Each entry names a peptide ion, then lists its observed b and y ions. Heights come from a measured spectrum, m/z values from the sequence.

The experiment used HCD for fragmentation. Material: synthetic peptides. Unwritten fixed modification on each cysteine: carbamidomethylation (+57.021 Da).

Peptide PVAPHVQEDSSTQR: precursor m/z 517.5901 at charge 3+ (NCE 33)
175.119 10 y1
197.128 28 b2
251.642 37 b5++
268.166 9 b3
301.176 10 b6++
303.178 3 y2
365.206 15 b7++
404.225 6 y3
429.727 3 b8++
475.712 2 y8++
487.241 5 b9++
491.257 11 y4
502.277 28 b5
525.247 3 y9++
578.289 30 y5
593.776 80 y10++
601.346 8 b6
624.796 1 b12++
642.302 100 y11++
677.821 73 y12++
693.316 28 y6
727.355 45 y13++
822.359 44 y7
950.417 61 y8
1049.486 29 y9
1186.545 9 y10
1283.597 2 y11

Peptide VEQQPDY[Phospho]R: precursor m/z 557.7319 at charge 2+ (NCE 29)
175.119 2 y1
229.118 18 b2
315.618 15 y4++
357.177 16 b3
418.149 20 y2
443.676 11 y6++
485.235 7 b4
508.198 2 y7++
533.176 5 y3
630.228 100 y4
758.287 7 y5
886.345 3 y6
1015.388 3 y7

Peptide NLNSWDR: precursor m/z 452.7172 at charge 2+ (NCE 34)
175.119 42 y1
228.134 15 b2
290.146 12 y2
342.177 2 b3
476.225 12 y3
563.257 35 y4
677.300 100 y5
790.384 6 y6

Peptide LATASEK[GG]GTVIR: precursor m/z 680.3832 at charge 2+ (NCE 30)
175.119 18 y1
185.128 33 b2
286.176 21 b3
288.203 11 y2
357.213 3 b4
387.271 8 y3
394.243 5 y6++
444.245 3 b5
458.764 2 y7++
488.319 8 y4
502.280 32 y8++
537.799 23 y9++
545.341 53 y5
573.288 3 b6
588.323 46 y10++
593.327 3 b11++
623.841 28 y11++
787.478 41 y6
815.426 6 b7
916.521 35 y7
973.495 3 b9
1003.553 100 y8
1072.563 2 b10
1074.590 46 y9
1175.638 36 y10
1246.675 7 y11

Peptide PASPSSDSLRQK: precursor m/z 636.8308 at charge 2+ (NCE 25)
147.113 2 y1
169.097 17 b2
256.129 44 b3
275.171 2 y2
431.272 2 y3
509.270 35 y9++
552.786 100 y10++
563.778 3 b11++
588.304 12 y11++
631.389 16 y5
642.273 9 b7
746.416 3 y6
833.448 2 y7
920.480 6 y8
998.490 3 b10
1017.532 57 y9
1104.564 17 y10
1126.549 2 b11
1175.601 6 y11

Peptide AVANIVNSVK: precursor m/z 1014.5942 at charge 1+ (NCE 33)
147.113 7 y1
171.113 24 b2
242.150 12 b3
246.181 7 y2
333.213 19 y3
356.193 87 b4
447.256 88 y4
469.277 100 b5
546.325 77 y5
568.345 28 b6
659.409 20 y6
682.388 8 b7
769.420 21 b8
773.452 18 y7
844.489 28 y8
868.489 4 b9

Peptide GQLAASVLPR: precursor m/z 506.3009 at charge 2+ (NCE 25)
175.119 1 y1
186.087 86 b2
272.172 20 y2
299.171 44 b3
321.700 1 y6++
370.208 17 b4
385.256 18 y3
413.761 9 y8++
441.246 9 b5
484.324 15 y4
528.278 3 b6
571.356 51 y5
627.346 2 b7
642.393 75 y6
713.430 100 y7
740.430 2 b8
826.515 70 y8

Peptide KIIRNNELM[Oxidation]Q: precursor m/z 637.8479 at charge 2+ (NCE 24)
147.076 36 y1
294.112 36 y2
407.196 9 y3
491.296 9 b8++
564.813 100 b9++
868.500 18 b7
981.584 27 b8
1033.510 18 y8
1128.619 18 b9

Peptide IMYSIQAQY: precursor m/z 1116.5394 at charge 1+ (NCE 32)
182.081 2 y1
245.132 100 b2
310.140 24 y2
381.177 3 y3
408.195 29 b3
495.227 37 b4
509.235 6 y4
608.311 5 b5
736.370 5 b6
807.407 7 b7